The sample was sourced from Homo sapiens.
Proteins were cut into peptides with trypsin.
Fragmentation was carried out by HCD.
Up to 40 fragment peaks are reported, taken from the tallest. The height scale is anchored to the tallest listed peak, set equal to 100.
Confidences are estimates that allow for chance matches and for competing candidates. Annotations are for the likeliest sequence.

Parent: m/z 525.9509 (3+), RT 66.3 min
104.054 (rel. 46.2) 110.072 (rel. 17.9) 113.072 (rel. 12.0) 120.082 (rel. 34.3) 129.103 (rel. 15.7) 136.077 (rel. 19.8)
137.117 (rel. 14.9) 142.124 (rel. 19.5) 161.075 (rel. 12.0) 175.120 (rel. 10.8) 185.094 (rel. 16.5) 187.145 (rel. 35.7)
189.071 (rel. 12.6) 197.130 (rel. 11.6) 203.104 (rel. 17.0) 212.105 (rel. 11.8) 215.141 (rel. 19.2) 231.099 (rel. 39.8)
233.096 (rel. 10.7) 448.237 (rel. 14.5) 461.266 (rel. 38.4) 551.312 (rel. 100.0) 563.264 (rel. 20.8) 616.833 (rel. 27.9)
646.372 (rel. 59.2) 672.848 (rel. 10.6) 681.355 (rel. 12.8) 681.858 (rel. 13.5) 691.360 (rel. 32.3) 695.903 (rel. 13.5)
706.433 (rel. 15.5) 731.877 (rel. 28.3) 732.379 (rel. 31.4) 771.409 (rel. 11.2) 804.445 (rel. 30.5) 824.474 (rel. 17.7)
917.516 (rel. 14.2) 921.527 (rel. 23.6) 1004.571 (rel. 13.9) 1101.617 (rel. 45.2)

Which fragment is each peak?
175.120: y(1)+, 448.237: y(3)+, 563.264: y(4)+, 691.360: y(5)+, 804.445: y(6)+, 1004.571: y(8)+, 1101.617: y(9)+, 551.312: y(9)++, 616.833: y(10)++, 681.355: y(11)++, 731.877: y(12)++, 215.141: b(2)+, 197.130: b(2)-H2O+, 187.145: a(2)+, 185.094: internal PS, 203.104: internal TE-CO, 231.099: internal TE, 104.054: immonium M, 681.858: y(11)++ isotope, 732.379: y(12)++ isotope

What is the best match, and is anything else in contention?
ITEMPSIIKDLC[Carbamidomethyl]R
Est. probability: 99%

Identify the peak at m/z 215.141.
Peak m/z 215.141 -> b(2)+: the first 2 residues (IT), charge 1+.

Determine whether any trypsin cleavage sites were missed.
1; cleavage was missed after K9.